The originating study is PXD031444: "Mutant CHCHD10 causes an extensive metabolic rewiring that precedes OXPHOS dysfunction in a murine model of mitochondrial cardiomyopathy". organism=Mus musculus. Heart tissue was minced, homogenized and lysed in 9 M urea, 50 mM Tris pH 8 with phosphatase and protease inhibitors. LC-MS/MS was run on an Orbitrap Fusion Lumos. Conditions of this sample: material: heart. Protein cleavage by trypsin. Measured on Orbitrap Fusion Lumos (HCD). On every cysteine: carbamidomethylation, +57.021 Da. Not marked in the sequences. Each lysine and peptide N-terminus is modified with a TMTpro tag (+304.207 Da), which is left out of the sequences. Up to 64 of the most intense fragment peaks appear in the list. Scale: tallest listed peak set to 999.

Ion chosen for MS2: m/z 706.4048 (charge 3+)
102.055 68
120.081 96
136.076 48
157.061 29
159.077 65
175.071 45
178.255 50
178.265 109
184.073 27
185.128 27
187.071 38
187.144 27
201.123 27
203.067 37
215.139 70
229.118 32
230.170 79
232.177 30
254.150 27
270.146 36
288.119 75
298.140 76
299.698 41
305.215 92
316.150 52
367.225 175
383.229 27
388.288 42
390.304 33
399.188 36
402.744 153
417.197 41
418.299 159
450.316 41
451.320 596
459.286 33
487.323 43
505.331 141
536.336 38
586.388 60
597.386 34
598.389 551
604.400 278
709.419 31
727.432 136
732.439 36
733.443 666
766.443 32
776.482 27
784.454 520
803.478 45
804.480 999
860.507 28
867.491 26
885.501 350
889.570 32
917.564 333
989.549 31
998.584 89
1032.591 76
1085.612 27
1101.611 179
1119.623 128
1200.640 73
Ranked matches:
#1 LSVEALN[+0.9840]SLTGEFK [99%]
Elemental formula: C83[13C]14H159N17[15N]4O30
Theoretical neutral mass: 2116.1913 Da
Error: +0.6 ppm
Matched intensity: 85%
Bonds covered: 13 of 13
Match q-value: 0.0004
Assignments: y1 = 451.320 | y2 = 598.389 | y2^2 = 299.698 | y3 = 727.432 | y4 = 784.454 | y5 = 885.501 | y6 = 998.584 | y7 = 1085.612 | y8 = 1200.640 | b1 = 418.299 | b2 = 505.331 | b3 = 604.400 | b4 = 733.443 | b5 = 804.480 | b6 = 917.564 | b7 = 1032.591 | b8 = 1119.623 | y3-18 = 709.419 | y4-18 = 766.443 | y5-18 = 867.491 | b2-18 = 487.323 | b3-18 = 586.388 | b8-18 = 1101.611 | a1 = 390.304 | a5 = 776.482 | a6 = 889.570 | int TG = 159.077 | int N[+0.9840]S-28 = 175.071 | int AL = 185.128 | int GE = 187.071 | int LT-28 = 187.144 | int SL = 201.123 | int N[+0.9840]S = 203.067 | int LT = 215.139 | int VE = 229.118 | int TGE = 288.119 | int SVE-18 = 298.140 | int SVE = 316.150 | int N[+0.9840]SLT = 417.197 | imm. E = 102.055 | imm. F = 120.081 | whole tag = 305.215